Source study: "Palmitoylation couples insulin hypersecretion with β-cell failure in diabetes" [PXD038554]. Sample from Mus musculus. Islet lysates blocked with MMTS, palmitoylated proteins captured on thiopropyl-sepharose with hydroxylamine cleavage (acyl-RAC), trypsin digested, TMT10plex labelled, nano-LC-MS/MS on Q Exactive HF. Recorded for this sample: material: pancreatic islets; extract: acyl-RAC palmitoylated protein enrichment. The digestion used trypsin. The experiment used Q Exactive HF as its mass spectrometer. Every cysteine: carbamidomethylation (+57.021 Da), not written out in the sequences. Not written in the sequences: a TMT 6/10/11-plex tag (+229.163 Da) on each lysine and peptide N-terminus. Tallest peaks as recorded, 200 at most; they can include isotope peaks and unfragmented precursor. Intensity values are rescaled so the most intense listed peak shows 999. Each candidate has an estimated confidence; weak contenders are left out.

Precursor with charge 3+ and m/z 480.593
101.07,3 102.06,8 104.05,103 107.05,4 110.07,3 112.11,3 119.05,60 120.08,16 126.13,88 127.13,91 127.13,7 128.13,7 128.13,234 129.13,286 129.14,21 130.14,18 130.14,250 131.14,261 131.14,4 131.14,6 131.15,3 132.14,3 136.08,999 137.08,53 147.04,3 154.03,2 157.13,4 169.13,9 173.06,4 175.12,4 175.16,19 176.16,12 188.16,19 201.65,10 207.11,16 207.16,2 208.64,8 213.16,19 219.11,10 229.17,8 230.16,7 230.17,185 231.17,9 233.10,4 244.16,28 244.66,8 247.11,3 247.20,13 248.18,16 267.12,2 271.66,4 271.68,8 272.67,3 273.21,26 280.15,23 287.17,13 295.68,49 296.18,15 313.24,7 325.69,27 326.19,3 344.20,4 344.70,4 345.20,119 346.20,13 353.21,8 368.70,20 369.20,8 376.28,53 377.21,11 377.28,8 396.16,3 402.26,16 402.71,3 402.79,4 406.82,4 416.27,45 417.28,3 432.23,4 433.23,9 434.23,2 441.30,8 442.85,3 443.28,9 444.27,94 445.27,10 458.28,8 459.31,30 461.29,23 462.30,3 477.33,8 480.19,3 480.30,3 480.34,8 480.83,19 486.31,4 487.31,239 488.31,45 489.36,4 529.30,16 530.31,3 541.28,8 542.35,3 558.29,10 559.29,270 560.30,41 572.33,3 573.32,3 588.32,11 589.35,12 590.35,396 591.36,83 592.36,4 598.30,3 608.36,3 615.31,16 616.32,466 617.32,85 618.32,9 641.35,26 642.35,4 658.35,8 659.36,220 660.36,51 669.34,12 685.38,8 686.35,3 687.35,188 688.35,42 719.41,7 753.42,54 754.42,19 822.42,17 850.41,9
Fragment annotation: 376.28: y1 +K, 459.31: y2 +T(-h2o), 230.16: y2++, 590.35: y3 +M, 295.68: y3++, 753.42: y4 +Y, 377.21: y4++, 345.20: b1 +D, 444.27: b2 +V, 559.29: b3 +D, 616.32: b4 +G, 687.35: b5 +A, 850.41: b6 +Y, 441.30: y2-H2O, 573.32: y3-NH3, 287.17: y3-NH3++, 368.70: y4-NH3++, 541.28: b3-H2O, 598.30: b4-H2O, 669.34: b5-H2O, 416.27: a2, 588.32: a4, 659.36: a5, 822.42: a6, 173.06: internal DG, 104.05: Imm-M, 136.08: Imm-Y, 230.17: intact tag, 126.13: reporter ion, 127.13: reporter ion, 127.13: reporter ion, 128.13: reporter ion, 128.13: reporter ion, 129.13: reporter ion, 129.14: reporter ion, 130.14: reporter ion, 130.14: reporter ion, 131.14: reporter ion, 131.14: reporter ion, 131.14: reporter ion, 131.15: reporter ion, 137.08: Imm-Y isotope, 231.17: intact tag isotope, 296.18: y3++ isotope, 346.20: b1 isotope, 369.20: y4-NH3++ isotope, 377.28: y1 isotope, 417.28: a2 isotope, 445.27: b2 isotope, 560.30: b3 isotope, 591.36: y3 isotope, 592.36: y3 2nd isotope, 617.32: b4 isotope, 618.32: b4 2nd isotope, 660.36: a5 isotope, 688.35: b5 isotope, 754.42: y4 isotope
Ranked matches:
  DVDGAYMT(-h2o)K (good)
Modifications: dehydration on T8
Monoisotopic mass: 1438.7532 Da
Backbone bonds with an ion: 8 of 8
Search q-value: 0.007
Protein match: Keratin, type II cytoskeletal 1 (KRT1, P04264)
Residues: 290-298
Organism: Homo sapiens
Observed mass: 1438.757 Da
Residues the ladder does not order: none